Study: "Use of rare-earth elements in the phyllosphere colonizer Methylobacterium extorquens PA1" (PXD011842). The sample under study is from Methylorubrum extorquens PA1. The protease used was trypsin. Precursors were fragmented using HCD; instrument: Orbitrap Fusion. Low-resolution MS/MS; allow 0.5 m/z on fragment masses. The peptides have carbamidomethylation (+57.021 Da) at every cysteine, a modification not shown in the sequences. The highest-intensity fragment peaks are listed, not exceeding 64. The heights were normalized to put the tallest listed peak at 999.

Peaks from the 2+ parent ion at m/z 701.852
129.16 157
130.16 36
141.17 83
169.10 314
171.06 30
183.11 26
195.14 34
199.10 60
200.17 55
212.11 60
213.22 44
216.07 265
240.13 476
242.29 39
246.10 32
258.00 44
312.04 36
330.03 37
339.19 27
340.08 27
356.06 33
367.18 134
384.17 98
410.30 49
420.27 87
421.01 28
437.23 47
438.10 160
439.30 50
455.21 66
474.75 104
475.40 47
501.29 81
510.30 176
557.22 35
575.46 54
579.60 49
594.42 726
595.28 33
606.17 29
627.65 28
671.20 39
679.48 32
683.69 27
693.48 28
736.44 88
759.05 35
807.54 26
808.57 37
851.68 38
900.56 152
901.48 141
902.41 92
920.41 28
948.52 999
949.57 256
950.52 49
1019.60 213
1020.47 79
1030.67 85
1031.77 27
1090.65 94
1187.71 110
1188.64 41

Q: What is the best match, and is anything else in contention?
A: {"TNPAAPDFETIAR": "secure, 99%"}

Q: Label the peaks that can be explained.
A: b2-17 = 199.10 | b2 = 216.07 | y2 = 246.10 | b4-17 = 367.18 | b4 = 384.17 | b5-18 = 437.23 | b5-17 = 438.10 | b5-17 isotope = 439.30 | b5 = 455.21 | y8(2+) = 474.75 | y9-18(2+) = 501.29 | y9(2+) = 510.30 | y11(2+) = 594.42 | y6 = 736.44 | y8 = 948.52 | y8 isotope = 949.57 | y9 = 1019.60 | y9 isotope = 1020.47 | y10 = 1090.65 | y11 = 1187.71 | y11 isotope = 1188.64

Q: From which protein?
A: Poly(3-hydroxyalkanoate) polymerase (phaC, P52070), residues 6 to 18 (shared; other genes: 1).

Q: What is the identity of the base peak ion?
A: m/z 948.52 is y8: the last 8 residues (PDFETIAR), charge 1+.